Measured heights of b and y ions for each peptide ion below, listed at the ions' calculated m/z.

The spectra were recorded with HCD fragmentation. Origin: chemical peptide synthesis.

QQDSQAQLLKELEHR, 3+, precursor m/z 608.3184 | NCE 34
- 175.119 7671 "y1+"
- 312.178 9712 "y2+"
- 406.225 1128 "y6++"
- 441.220 1423 "y3+"
- 462.767 2644 "y7++"
- 519.309 1482 "y8++"
- 554.305 5635 "y4+"
- 618.857 4731 "y10++"
- 682.886 956 "y11++"
- 683.347 9458 "y5+"
- 726.402 3279 "y12++"
- 783.915 5474 "y13++"
- 811.442 10000 "y6+"
- 924.526 7803 "y7+"
- 1037.610 4956 "y8+"

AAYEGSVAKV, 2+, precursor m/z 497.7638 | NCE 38
- 118.086 851 "y1+"
- 143.081 4758 "b2+"
- 246.181 10000 "y2+"
- 306.145 1521 "b3+"
- 317.218 6299 "y3+"
- 416.287 1290 "y4+"
- 503.319 1056 "y5+"
- 560.340 7637 "y6+"
- 689.383 5474 "y7+"
- 852.446 2725 "y8+"
- 923.483 598 "y9+"

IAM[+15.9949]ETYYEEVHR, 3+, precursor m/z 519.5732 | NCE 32
- 156.593 331 "y2++"
- 175.119 4165 "y1+"
- 185.128 2654 "b2+"
- 206.127 602 "y3++"
- 270.648 287 "y4++"
- 312.178 4207 "y2+"
- 332.164 616 "b3+"
- 335.169 353 "y5++"
- 411.246 4600 "y3+"
- 416.701 1271 "y6++"
- 461.206 342 "b4+"
- 498.233 1365 "y7++"
- 540.289 7378 "y4+"
- 548.757 1061 "y8++"
- 562.254 480 "b5+"
- 613.278 781 "y9++"
- 669.331 10000 "y5+"
- 686.796 1431 "y10++"
- 722.314 1484 "y11++"
- 725.317 659 "b6+"
- 832.395 9497 "y6+"
- 995.458 5713 "y7+"
- 1096.506 4465 "y8+"
- 1225.548 3347 "y9+"